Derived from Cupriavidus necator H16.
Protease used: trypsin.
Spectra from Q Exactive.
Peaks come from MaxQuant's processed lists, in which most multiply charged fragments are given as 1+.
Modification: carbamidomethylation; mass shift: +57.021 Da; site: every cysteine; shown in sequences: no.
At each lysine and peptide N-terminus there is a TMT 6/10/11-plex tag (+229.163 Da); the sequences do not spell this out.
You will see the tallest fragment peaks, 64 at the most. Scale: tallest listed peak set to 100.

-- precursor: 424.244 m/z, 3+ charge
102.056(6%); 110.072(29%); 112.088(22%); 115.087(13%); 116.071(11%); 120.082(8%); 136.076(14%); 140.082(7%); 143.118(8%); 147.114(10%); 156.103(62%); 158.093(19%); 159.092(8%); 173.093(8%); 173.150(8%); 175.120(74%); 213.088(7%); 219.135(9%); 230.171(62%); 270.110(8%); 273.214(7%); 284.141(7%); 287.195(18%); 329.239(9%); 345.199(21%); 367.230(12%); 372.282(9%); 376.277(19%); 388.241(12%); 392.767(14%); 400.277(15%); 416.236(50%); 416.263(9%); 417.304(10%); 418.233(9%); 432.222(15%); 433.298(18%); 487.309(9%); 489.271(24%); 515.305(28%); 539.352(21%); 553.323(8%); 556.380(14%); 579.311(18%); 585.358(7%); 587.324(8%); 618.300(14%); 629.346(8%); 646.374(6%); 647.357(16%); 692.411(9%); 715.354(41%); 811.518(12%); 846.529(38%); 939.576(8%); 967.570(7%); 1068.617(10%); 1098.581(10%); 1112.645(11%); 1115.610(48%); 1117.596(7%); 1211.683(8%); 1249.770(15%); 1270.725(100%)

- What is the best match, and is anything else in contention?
  GLRPWQER [confident]

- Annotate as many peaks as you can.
  1270.725 prec, 175.120 y1, 230.171 tag ion, 715.354 y5, 112.088 imm R-NH3, 539.352 b3-NH3, 158.093 y1-NH3, 287.195 b1, 400.277 b2, 432.222 y3, 618.300 y4, 556.380 b3, 372.282 a2, 159.092 imm W, 553.323 internal-LRPW, 939.576 a6, 967.570 b6, 102.056 imm E

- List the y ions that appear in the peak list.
  y1, y3, y4 and y5.

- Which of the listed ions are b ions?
  b1, b2, b3 and b6.

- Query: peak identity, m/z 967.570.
  The ion b6 gives the peak at m/z 967.570; it corresponds to the first 6 residues (GLRPWQ), charge 1+.